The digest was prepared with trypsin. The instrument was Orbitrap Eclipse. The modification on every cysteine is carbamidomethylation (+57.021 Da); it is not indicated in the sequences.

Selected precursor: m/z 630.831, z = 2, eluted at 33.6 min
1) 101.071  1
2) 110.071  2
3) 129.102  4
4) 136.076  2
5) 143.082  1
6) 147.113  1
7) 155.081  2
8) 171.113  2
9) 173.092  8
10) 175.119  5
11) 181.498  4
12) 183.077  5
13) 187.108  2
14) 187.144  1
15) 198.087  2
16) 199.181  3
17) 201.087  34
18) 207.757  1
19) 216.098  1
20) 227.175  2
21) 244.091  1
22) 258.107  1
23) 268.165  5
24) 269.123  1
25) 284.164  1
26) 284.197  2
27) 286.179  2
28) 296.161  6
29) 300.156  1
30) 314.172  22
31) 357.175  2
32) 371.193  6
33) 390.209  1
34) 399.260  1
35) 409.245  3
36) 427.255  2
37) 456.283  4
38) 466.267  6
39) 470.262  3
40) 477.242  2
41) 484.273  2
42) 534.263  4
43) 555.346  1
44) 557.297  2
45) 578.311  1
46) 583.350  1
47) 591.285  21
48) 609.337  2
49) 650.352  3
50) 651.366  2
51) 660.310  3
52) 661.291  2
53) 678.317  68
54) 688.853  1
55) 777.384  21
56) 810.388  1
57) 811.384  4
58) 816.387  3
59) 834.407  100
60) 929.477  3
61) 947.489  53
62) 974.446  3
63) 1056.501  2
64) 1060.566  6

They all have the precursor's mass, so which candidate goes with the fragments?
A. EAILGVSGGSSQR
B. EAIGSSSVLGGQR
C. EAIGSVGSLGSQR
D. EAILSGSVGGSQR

Option A.

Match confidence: 99%
Labelled peaks:
834.407	y9
678.317	y7
947.489	y10
201.087	b2
314.172	b3
777.384	y8
591.285	y6
173.092	a2
296.161	b3-H2O
1060.566	y11
466.267	b5-H2O
175.119	y1
183.077	b2-H2O
534.263	y5
456.283	a5
660.310	y7-H2O
199.181	internal IL-CO
409.245	b4-H2O
929.477	y10-H2O
284.197	internal ILG
484.273	b5
198.087	internal SQ-H2O
661.291	y7-NH3
227.175	internal IL
286.179	a3
187.108	internal VS
427.255	b4
477.242	y4
171.113	internal LG
583.350	b6
390.209	y3
555.346	a6
216.098	internal SQ
101.071	immonium Q
399.260	a4